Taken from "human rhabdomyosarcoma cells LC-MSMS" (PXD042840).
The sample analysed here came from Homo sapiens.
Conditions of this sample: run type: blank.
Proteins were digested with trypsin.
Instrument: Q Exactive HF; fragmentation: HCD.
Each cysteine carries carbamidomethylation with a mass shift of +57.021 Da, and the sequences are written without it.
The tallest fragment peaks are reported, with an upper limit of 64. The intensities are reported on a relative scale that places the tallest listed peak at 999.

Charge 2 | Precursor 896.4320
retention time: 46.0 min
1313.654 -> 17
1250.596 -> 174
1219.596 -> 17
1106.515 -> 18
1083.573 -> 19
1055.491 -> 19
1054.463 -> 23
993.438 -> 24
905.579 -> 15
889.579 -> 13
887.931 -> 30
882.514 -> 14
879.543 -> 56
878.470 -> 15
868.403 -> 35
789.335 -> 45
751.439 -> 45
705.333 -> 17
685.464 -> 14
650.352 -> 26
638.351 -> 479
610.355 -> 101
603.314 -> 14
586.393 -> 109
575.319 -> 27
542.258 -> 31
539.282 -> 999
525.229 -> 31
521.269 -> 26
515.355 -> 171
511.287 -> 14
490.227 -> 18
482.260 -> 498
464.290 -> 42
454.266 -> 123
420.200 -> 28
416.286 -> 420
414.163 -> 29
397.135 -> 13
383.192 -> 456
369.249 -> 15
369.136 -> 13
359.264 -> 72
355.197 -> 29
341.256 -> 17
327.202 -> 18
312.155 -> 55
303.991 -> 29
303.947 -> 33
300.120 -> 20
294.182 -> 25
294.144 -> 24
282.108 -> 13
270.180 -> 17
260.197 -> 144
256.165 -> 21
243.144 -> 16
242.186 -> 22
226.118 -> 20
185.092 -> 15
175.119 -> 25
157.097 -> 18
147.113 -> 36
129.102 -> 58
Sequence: SPDNKPVWYGLDMNR (prob. 90%)
Modifications: none | Monoisotopic mass: 1790.8410 Da | Share of listed intensity explained: 9% | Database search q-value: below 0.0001 | Order not fixed by the main ion series: S1-P2, P6-V7, G10-D12, M13-N14
Peak annotations: a2 157.097, y1 175.119, b2 185.092, b3-18 282.108, b3 300.120, b4-17 397.135, b4 414.163, y3 420.200, b5-17 525.229, b5 542.258, y6 705.333, y7 868.403, y8 1054.463, y10 1250.596